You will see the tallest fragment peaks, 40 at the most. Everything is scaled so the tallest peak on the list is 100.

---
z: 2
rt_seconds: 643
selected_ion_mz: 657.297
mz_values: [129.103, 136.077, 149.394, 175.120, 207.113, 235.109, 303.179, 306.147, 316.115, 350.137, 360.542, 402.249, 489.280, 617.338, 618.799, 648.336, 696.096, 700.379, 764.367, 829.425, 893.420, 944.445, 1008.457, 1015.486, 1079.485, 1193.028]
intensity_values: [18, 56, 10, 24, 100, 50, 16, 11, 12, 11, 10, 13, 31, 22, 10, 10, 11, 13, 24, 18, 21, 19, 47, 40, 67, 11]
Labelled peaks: 175.120 y1+ +R | 303.179 y2+ +Q | 402.249 y3+ +V | 489.280 y4+ +S | 617.338 y5+ +Q | 893.420 y7+ +EM[Oxidation] | 1008.457 y8+ +D | 1079.485 y9+ +A | 235.109 b2+ +AY | 306.147 b3+ +A | 700.379 y6-CH4SO+ | 829.425 y7-CH4SO+ | 944.445 y8-CH4SO+ | 1015.486 y9-CH4SO+ | 207.113 a2+ | 316.115 int ADE | 350.137 int YAD | 136.077 immonium Y
Shortlist:
1. AYADEM[Oxidation]QSVQR (firm)
Calculated mass: 1312.5718 Da; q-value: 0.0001; Protein match: DUF366 domain-containing protein (SAMN02745219_00907, A0A1M6DHD5); Precursor neutral mass: 1312.579 Da; Residues whose order the peaks leave open: A1-Y2, E5-M6

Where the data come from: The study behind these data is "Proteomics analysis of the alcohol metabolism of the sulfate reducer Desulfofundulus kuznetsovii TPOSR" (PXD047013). The sample originates from Desulfofundulus sp. TPOSR. Experimental condition: strain: TPOSR (DSM 110707); genome: GCF_011393055.1; material: cells; treatment: lactate (20 mM) as electron donor; time: mid-exponential phase. Digestion was done with trypsin. Instrument and fragmentation method: Orbitrap Exploris 480, HCD.